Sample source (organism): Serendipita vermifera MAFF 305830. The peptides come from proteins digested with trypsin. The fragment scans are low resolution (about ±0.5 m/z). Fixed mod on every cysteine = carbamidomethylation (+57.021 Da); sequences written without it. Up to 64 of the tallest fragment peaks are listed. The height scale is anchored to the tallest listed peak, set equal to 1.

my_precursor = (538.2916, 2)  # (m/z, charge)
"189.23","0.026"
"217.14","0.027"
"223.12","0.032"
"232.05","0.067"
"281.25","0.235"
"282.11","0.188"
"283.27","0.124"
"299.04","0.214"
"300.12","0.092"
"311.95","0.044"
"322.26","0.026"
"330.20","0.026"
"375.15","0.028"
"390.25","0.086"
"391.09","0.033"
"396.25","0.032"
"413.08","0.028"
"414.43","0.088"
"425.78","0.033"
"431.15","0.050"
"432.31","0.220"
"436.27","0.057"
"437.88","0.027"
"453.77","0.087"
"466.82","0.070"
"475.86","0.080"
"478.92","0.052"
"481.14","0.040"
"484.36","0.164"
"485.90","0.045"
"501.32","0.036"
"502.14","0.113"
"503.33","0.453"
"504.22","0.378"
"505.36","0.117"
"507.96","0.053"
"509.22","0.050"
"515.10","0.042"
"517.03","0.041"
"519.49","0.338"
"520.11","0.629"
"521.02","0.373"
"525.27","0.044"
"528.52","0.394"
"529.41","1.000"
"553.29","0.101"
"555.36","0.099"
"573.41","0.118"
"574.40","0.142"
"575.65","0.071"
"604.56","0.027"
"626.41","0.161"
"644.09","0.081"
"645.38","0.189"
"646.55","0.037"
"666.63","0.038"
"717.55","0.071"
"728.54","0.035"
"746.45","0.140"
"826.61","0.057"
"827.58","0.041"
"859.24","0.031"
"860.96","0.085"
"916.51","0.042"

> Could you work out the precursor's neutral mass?
1074.569 Da [(m/z − 1.00728) × 2].

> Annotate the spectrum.
189.23 a2, 217.14 b2, 232.05 y2, 330.20 b3, 431.15 b4, 432.31 y4, 484.36 b5-18, 502.14 b5, 503.33 y5, 529.41 precursor-18(2+), 555.36 b6-18, 573.41 b6, 574.40 y6, 626.41 b7-18, 645.38 y7, 646.55 y7 iso1, 746.45 y8

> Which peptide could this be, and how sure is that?
  TDLTAAASLGR, 99%

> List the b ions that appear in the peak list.
b2, b3, b4, b5 and b6.

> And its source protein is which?
5-methyltetrahydropteroyltriglutamate--homocysteine S-methyltransferase (M408DRAFT_67761, A0A0C3AYI7), residues 302 to 312.